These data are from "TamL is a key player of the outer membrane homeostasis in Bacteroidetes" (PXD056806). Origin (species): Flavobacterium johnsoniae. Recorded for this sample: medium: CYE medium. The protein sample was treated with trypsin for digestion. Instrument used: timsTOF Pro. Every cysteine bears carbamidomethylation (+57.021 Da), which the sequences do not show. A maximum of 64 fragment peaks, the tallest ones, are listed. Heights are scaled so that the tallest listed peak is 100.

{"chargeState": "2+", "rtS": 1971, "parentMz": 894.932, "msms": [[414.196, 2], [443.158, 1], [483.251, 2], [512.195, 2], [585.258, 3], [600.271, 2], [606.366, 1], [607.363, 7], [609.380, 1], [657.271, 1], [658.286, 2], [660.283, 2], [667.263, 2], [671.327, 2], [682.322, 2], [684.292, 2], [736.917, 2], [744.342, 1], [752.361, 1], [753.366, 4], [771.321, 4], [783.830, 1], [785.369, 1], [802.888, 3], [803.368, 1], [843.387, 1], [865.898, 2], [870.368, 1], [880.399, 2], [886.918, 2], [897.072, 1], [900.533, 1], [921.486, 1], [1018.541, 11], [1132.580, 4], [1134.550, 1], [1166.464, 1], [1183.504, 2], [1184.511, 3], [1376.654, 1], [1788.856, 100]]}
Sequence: ADVQNENPEWPAYKK, strong, 90%
PTMs: none | Formula: C80H117N21O26 | Matched intensity: 69% | Bonds covered: 6 of 14 | Protein's organism: Flavobacterium johnsoniae | Measured neutral mass: 1787.849 Da
Identified fragments: 414.196 is b4, 606.366 is y5, 657.271 is b6, 752.361 is y12²⁺, 771.321 is b7, 921.486 is y7, 1018.541 is y8, 1132.580 is y9, 1166.464 is b10-NH3, 1183.504 is b10, 1788.856 is precursor